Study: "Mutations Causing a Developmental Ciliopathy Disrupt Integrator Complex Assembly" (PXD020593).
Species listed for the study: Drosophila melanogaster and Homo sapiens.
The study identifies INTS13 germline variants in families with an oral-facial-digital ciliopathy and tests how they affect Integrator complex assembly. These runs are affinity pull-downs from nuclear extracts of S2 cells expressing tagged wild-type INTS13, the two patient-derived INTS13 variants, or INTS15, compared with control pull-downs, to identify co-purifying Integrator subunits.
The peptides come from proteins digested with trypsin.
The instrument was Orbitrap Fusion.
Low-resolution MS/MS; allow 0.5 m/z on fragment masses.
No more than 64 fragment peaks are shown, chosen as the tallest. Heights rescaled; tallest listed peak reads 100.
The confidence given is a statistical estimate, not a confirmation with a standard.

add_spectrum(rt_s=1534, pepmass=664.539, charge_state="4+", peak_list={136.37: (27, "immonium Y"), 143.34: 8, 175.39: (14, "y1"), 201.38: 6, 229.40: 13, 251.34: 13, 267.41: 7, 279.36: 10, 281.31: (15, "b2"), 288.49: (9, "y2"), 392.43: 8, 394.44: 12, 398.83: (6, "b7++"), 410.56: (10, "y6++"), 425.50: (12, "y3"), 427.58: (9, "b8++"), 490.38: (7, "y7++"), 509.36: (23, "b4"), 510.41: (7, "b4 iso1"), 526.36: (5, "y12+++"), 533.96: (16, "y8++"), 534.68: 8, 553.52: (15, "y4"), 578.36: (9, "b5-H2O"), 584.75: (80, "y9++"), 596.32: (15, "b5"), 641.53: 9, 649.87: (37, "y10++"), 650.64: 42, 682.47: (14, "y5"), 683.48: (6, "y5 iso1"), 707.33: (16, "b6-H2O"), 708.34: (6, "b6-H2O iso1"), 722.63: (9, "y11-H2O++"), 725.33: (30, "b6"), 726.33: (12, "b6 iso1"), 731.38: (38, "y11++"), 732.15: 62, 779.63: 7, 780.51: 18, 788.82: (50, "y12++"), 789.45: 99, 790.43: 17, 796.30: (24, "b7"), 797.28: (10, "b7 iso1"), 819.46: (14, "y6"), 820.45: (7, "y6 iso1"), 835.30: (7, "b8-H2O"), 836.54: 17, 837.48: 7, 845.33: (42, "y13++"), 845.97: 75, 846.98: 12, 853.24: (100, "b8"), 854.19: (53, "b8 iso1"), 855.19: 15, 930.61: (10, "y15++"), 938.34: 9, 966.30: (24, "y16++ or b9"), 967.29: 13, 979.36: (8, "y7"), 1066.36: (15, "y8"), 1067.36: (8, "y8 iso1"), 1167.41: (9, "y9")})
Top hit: C[Pyro-carbamidomethyl]HLDSEAGILDYMTSC[Carbamidomethyl]HEQHLR 75%
Precursor neutral mass: 2654.127 Da